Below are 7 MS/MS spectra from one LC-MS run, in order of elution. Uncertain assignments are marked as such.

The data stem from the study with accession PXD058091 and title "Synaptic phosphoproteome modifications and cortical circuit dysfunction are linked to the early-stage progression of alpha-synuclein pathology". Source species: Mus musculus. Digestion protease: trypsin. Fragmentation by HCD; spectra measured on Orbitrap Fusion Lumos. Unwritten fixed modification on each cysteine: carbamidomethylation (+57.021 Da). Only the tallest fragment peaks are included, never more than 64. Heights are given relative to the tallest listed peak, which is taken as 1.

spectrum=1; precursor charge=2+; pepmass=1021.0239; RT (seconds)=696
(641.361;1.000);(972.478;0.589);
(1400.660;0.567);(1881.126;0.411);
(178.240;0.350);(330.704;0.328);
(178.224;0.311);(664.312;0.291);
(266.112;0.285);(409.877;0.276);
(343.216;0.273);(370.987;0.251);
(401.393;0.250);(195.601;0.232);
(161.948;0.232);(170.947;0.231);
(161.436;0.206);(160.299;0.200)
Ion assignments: y12 at 1400.66, b5 at 641.36
Putative peptide: NEKIRSLESNINTEHEK
Certainty: very low, 25%
Alternatives: none close

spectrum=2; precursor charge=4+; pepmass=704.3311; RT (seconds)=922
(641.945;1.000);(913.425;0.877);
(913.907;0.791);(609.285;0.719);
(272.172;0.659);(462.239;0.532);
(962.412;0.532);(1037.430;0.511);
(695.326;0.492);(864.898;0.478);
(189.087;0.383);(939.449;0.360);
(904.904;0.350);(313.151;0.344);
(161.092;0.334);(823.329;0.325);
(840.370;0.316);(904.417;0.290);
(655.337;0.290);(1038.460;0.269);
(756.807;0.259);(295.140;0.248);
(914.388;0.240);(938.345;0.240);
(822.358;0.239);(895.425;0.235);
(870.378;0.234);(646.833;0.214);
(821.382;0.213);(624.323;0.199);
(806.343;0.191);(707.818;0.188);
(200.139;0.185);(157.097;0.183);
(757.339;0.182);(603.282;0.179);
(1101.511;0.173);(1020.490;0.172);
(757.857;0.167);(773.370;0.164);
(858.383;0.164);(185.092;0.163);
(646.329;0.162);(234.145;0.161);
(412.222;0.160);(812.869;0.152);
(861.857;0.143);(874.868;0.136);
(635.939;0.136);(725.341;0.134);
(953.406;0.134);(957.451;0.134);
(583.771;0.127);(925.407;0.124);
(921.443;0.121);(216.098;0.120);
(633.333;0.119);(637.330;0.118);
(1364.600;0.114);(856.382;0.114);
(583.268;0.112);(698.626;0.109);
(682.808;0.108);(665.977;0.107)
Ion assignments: nothing assigned
Putative peptide: no peptide assigned

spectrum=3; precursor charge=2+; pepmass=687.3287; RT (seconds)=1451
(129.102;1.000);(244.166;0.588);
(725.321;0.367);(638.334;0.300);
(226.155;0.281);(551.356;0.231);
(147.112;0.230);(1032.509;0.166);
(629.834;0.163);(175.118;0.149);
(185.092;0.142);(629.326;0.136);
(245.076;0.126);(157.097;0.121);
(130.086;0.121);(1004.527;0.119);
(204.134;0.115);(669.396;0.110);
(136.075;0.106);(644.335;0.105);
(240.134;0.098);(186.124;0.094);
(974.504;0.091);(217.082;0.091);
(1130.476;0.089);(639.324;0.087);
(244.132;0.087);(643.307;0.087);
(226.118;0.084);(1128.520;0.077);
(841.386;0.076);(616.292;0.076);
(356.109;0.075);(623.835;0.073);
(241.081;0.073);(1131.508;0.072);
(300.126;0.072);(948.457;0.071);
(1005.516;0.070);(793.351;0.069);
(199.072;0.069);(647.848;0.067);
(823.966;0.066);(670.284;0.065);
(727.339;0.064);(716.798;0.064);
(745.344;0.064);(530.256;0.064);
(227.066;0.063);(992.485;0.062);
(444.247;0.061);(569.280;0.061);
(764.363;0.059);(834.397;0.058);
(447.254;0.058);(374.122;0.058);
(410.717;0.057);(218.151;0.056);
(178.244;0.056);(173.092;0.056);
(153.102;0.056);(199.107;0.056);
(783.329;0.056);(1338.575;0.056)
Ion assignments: nothing assigned
Putative peptide: unknown

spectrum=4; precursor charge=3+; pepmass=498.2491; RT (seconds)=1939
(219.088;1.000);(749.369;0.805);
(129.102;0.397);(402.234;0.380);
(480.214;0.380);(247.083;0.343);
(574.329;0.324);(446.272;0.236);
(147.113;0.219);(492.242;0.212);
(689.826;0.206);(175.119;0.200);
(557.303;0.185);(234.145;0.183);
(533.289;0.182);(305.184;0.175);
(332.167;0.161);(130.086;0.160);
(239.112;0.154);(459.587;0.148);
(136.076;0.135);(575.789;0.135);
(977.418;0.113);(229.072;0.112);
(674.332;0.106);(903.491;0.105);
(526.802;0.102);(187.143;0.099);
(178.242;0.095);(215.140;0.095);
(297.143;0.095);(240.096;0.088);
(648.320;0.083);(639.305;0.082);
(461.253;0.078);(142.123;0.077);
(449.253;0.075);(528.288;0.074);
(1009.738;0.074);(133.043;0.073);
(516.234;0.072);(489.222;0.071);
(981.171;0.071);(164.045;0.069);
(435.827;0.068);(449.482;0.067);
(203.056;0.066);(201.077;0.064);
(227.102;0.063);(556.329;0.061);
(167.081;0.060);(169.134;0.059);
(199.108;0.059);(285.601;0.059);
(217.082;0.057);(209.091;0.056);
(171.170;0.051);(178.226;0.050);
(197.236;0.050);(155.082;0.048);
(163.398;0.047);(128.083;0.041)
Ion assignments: nothing assigned
Putative peptide: none found

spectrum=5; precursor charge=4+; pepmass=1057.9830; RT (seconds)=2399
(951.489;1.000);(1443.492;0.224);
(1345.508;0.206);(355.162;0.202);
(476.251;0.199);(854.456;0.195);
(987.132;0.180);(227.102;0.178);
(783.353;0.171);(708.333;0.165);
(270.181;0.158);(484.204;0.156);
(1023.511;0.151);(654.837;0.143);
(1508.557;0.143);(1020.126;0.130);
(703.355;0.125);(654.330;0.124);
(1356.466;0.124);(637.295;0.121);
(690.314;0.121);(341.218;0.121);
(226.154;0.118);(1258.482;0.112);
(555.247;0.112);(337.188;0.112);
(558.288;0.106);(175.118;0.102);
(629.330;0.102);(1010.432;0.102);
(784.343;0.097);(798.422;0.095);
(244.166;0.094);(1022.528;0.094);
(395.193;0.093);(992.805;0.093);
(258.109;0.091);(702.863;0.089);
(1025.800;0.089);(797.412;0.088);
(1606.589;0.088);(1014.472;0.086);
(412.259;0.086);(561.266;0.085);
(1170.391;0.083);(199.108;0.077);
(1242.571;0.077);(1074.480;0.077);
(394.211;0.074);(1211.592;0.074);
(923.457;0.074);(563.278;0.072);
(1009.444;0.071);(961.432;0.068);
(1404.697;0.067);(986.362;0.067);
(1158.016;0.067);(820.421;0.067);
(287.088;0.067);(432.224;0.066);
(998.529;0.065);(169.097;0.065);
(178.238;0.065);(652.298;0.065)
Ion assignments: nothing assigned
Putative peptide: unidentified

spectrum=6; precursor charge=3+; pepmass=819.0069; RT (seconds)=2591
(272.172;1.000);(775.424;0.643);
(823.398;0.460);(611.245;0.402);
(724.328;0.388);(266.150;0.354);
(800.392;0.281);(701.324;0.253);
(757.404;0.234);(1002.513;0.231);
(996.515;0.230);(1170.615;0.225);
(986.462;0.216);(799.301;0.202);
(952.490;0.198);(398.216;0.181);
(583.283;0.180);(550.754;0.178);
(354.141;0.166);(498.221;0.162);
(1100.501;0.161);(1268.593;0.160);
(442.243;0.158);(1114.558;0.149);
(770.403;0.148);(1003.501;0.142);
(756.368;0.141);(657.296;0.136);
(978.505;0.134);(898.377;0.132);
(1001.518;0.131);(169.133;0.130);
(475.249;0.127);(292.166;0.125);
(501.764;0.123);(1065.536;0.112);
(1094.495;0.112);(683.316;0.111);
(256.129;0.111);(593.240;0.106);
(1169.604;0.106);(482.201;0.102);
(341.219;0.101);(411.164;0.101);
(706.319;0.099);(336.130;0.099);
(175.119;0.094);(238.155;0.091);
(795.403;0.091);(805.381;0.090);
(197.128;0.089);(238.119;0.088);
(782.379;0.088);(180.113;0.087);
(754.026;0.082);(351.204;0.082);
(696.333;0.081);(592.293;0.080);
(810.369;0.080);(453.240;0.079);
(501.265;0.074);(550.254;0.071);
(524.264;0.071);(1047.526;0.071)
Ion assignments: nothing assigned
Putative peptide: unidentified

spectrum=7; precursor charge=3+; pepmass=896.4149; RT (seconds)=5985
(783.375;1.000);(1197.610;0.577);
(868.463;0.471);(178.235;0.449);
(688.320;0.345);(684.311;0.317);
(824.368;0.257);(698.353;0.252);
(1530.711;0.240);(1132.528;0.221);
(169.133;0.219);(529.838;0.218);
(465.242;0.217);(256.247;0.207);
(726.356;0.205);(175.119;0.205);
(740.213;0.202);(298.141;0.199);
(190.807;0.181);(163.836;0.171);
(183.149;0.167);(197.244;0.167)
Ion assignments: nothing assigned
Putative peptide: none found